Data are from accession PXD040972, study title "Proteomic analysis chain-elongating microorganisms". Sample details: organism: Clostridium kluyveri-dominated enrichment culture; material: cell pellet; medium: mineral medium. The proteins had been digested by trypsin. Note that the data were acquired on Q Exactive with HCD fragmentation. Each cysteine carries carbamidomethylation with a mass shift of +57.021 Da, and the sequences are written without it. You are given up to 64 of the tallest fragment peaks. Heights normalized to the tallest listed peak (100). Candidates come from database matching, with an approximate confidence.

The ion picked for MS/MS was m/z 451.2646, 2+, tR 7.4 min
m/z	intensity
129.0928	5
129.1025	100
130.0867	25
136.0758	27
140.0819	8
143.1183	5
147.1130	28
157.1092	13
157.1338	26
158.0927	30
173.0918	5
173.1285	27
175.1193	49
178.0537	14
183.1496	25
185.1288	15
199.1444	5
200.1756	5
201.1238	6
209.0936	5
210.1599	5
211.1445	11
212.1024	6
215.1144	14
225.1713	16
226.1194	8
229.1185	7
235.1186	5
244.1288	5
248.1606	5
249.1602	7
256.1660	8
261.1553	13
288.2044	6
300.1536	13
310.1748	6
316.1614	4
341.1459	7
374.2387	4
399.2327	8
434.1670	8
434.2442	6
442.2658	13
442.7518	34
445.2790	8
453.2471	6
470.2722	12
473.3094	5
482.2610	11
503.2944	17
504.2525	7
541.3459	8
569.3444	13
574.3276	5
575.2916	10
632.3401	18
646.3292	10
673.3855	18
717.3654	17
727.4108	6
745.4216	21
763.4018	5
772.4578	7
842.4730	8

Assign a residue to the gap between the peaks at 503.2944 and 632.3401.
Here the gap is 129.0457, a match for glutamate (E) with its residue mass of 129.0426.

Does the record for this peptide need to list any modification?
No modifications to list.

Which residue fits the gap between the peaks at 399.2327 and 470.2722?
The interval measures 71.0395 and matches alanine (A), residue mass 71.0371.

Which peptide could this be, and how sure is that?
RIEAVTGR, probability 99%

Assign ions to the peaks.
y(1) (175.1193); y(5) (503.2944); y(6) (632.3401); y(7) (745.4216); b(3) (399.2327); b(4) (470.2722); b(5) (569.3444); b(7) (727.4108); y(1)-H2O (157.1092); y(1)-NH3 (158.0927); y(2)-NH3 (215.1144); y(3)-NH3 (316.1614); b(4)-NH3 (453.2471); a(5) (541.3459); parent-NH3++ (442.7518); internal EAV (300.1536)

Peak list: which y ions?
y1, y5, y6 and y7.

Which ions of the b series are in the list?
b3, b4, b5 and b7.

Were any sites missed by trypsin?
Uncut after R1; total 1.

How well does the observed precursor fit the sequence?
Computed m/z 451.2643, giving +0.6 ppm error.